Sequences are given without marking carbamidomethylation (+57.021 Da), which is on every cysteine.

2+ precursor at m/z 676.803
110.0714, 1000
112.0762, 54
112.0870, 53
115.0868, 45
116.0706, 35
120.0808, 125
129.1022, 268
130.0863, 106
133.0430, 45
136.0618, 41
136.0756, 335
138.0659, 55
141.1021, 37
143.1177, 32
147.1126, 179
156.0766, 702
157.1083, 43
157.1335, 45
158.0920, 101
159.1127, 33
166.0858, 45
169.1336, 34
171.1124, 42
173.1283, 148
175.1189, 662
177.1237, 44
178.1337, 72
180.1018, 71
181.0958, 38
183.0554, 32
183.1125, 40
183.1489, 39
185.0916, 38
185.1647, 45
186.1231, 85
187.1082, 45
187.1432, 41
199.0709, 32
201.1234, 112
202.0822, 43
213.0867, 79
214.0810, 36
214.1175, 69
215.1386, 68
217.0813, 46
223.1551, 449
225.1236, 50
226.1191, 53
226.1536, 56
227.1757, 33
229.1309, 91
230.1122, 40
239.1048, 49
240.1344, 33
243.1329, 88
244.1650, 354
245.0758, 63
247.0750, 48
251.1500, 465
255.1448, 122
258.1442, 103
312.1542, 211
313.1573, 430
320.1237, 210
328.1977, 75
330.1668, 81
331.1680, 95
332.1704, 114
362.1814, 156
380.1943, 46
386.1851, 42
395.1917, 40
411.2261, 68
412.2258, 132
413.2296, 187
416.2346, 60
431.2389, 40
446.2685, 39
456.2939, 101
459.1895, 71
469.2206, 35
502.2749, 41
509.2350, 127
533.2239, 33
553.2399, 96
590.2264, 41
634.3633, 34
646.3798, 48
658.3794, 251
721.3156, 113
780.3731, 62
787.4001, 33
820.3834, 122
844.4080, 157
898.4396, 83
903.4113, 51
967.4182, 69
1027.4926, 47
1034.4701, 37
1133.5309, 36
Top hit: HLEEPDVM[Oxidation]MVH
Posterior probability: 99%
Modified residues: oxidation on M8
Formula: C57H89N15O19S2
Backbone bonds with an ion: 8 of 10
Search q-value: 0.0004
Neutral mass: 1351.591 Da
Specificity: one end was not made by the enzyme
Annotation:
- Imm-H, 110.0714
- y1-H2O+, 138.0659
- y1+, 156.0766
- a2+, 223.1551
- b2+, 251.1500
- y2+, 255.1448
- int. PDV, 312.1542
- b3-H2O+, 362.1814
- b3+, 380.1943
- y3+, 386.1851
- int. PDVM[Oxidation], 459.1895
- y4-CH4SO+, 469.2206
- b4+, 509.2350
- y4+, 533.2239
- int. PDVM[Oxidation]M, 590.2264
- b6+, 721.3156
- y7-CH4SO+, 780.3731
- b7+, 820.3834
- b8+, 967.4182
- b10-CH4SO+, 1133.5309

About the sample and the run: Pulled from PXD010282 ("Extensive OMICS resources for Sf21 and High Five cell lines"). Species listed for the study: Spodoptera frugiperda and Trichoplusia ni. The sample: strain: Sf21; material: cells; extract: tryptic peptides, high pH reversed-phase prefractionated; method: MaxQuant Andromeda peak list, HCD FTMS. Proteins were digested with trypsin. Peaks come from MaxQuant's processed lists, in which most multiply charged fragments are given as 1+.